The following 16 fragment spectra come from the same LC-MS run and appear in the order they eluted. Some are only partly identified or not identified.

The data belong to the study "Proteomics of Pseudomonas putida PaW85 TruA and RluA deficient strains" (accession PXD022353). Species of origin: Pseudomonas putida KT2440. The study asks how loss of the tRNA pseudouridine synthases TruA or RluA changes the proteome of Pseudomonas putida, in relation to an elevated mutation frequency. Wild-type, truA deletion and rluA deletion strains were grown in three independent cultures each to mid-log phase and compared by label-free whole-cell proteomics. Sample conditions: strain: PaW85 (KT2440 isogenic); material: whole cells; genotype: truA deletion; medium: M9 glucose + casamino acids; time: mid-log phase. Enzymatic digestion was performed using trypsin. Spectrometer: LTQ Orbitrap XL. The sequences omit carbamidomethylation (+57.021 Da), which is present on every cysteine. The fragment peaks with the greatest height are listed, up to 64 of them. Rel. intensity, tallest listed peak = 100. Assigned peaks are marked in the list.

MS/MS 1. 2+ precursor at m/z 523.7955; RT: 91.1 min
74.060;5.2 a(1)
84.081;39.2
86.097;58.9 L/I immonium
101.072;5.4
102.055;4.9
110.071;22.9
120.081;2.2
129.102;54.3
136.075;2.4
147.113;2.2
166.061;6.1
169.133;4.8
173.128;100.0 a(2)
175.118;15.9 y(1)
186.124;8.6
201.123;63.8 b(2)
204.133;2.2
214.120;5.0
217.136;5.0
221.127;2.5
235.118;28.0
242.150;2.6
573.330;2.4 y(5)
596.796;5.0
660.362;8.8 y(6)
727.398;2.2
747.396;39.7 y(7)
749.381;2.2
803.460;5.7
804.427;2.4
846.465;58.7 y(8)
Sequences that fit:
* TVVSSGLIDR	99%
Molecular formula: C44H79N13O16; Organism: Pseudomonas putida

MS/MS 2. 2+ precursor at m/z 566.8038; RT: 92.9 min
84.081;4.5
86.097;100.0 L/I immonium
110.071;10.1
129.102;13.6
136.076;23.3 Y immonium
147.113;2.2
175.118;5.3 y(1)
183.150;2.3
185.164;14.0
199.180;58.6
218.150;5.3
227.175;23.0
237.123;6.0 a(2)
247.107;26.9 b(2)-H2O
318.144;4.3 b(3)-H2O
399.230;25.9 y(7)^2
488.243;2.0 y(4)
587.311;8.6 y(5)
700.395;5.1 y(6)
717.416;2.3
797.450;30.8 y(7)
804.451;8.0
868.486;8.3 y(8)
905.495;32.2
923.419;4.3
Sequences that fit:
* YTAPLVDTPR	99%
Molecular formula: C51H81N13O16; Organism: Pseudomonas putida

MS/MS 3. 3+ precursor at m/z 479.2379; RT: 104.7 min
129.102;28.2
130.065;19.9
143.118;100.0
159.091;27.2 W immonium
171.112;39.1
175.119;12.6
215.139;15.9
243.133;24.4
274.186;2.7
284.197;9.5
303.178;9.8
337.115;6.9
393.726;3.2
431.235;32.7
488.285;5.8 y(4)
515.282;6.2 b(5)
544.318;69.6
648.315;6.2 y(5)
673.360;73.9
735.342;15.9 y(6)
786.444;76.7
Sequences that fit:
* KVESAWSCVRVD	90%
Molecular formula: C61H98N18O20S; Organism: Pseudomonas putida

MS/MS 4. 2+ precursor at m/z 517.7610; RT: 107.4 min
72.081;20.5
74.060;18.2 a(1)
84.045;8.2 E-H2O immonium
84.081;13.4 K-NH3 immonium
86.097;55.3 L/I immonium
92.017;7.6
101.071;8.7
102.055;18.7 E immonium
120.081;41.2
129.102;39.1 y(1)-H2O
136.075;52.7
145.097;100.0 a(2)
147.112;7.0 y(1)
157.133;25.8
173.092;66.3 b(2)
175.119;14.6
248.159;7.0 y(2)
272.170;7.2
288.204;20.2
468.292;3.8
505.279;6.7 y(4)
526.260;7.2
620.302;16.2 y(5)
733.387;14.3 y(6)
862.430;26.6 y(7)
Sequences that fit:
* TAELDAWTK	99%
Molecular formula: C46H71N11O16; Organism: Pseudomonas putida

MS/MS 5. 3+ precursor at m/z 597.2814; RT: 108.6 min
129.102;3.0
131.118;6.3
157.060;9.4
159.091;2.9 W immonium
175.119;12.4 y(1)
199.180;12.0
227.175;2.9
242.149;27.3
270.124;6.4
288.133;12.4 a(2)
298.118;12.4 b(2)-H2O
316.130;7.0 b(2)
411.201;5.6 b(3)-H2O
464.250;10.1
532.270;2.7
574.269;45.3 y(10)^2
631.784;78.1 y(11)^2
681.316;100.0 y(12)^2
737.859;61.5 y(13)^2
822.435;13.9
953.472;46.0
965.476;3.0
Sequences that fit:
* EWIVDSEERDGAVER	90%
Molecular formula: C75H116N22O29; Organism: Pseudomonas putida

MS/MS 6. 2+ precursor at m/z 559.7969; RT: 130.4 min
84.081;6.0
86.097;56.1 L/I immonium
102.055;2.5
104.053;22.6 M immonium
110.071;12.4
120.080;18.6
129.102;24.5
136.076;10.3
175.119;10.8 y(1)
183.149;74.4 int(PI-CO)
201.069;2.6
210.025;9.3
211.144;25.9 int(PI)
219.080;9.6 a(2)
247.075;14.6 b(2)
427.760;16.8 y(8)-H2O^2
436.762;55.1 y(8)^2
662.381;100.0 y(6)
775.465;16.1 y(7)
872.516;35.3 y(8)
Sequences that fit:
* MDPITTLATR	90%
Molecular formula: C47H83N13O16S

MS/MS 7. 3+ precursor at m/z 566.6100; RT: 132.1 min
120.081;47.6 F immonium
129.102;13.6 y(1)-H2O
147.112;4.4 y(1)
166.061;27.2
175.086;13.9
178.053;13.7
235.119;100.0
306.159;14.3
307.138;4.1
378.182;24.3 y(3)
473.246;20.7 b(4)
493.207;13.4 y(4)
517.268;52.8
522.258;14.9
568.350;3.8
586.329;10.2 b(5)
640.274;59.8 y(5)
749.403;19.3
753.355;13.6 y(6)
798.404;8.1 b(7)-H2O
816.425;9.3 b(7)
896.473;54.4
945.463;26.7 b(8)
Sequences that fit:
* SRTQLTEEIFDCAK	99%
Molecular formula: C71H116N20O26S; Organism: Pseudomonas putida

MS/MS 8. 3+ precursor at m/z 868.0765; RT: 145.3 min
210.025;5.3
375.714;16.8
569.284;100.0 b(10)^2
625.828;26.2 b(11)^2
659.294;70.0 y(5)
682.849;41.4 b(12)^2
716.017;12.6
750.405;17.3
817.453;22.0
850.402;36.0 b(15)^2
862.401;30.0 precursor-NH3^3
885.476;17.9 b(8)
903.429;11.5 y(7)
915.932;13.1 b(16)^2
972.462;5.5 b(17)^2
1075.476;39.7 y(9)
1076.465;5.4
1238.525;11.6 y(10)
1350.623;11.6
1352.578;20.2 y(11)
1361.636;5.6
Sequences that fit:
* RTEILNASHDLNYGDMIPEEER	90%
Molecular formula: C109H172N32O40S; Organism: Pseudomonas putida

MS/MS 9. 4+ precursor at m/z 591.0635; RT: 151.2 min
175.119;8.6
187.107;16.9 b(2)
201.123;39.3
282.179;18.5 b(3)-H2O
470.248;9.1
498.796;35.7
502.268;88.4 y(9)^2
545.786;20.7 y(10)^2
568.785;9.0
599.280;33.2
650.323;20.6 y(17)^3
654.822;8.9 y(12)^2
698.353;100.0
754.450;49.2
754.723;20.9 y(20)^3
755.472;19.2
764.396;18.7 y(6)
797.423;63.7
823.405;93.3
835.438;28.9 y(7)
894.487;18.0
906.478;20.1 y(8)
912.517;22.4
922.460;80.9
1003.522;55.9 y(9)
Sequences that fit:
* VSLIHFDKLSMSPAAADRFQK	90%
Molecular formula: C106H169N29O30S; Organism: Pseudomonas putida

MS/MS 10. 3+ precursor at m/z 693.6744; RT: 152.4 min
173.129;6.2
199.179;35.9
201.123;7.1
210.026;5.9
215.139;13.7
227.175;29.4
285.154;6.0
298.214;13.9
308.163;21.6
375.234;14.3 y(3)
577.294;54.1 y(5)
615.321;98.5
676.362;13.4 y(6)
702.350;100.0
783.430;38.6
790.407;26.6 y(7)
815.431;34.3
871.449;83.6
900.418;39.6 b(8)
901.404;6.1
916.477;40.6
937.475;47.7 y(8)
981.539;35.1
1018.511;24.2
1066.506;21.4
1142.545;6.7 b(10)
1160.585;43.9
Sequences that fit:
* GTDRQIDNIEFNVSDISR	90%
Molecular formula: C86H139N27O33; Organism: Pseudomonas putida

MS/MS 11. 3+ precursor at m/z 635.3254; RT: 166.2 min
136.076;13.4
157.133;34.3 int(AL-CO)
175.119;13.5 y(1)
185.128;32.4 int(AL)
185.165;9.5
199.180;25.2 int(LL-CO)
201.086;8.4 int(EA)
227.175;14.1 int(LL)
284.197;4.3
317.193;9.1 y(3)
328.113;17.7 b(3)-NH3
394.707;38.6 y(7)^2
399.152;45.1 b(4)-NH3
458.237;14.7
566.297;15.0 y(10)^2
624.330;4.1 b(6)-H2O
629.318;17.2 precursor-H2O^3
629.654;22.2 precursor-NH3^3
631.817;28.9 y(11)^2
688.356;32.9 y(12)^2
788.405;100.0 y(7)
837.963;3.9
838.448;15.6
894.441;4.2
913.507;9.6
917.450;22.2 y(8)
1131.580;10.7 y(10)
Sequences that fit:
* QSEALLMTLEPMKDAAR	90%
Molecular formula: C80H138N22O27S2; Organism: Pseudomonas putida

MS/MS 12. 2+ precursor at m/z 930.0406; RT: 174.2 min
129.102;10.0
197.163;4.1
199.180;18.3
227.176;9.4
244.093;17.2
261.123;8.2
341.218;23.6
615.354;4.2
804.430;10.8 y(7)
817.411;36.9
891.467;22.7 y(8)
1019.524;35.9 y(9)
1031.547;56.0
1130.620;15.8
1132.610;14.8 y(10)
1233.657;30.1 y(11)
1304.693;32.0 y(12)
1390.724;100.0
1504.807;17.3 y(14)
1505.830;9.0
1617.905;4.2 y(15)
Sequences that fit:
* KIISLATIQSPLGSQFR	99%
Molecular formula: C84H143N23O24; Organism: Pseudomonas putida

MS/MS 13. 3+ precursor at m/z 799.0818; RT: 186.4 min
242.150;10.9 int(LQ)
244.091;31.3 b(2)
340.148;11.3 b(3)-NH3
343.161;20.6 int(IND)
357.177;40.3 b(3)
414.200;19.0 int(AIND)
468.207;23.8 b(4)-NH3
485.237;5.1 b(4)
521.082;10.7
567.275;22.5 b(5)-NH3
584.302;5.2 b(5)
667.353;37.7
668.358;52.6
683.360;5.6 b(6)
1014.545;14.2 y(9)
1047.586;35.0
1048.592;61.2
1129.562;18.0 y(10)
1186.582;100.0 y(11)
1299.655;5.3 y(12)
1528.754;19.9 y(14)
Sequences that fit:
* QDLQVVAINDLGDSTMNAHLLK	90%
Molecular formula: C102H171N29O35S; Organism: Pseudomonas putida

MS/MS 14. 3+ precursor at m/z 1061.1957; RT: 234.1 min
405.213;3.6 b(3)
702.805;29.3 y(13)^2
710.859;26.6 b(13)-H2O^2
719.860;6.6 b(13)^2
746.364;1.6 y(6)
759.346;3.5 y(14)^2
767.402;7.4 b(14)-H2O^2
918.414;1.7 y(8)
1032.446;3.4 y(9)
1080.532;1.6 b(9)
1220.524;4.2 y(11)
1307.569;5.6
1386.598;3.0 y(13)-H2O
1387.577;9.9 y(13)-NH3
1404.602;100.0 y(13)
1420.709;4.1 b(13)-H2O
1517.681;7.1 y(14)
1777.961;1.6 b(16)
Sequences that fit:
* YLQADFDKVSIASLLLPSGMNGDEDLNQK	90%
Molecular formula: C139H221N35O48S; Organism: Pseudomonas putida

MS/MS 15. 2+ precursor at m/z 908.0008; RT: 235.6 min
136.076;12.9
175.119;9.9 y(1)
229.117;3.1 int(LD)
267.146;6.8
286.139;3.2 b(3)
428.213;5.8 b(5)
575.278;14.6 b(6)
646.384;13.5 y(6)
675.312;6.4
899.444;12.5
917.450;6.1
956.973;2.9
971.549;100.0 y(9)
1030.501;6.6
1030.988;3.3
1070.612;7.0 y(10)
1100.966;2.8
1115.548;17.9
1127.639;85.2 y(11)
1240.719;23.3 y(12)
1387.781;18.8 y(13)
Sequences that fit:
* GLDAAFIGVPLDIGTSLR	90%
Molecular formula: C82H135N21O25; Organism: Pseudomonas putida

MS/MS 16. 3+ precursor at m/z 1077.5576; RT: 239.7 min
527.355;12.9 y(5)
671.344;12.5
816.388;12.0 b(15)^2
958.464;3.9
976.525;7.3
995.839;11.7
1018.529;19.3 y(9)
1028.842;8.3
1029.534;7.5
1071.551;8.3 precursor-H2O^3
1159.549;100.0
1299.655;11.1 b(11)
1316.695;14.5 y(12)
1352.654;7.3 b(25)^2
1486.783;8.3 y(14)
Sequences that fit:
* VWDQSGRELIDFAGGIAVNALGHCHPALVK	60%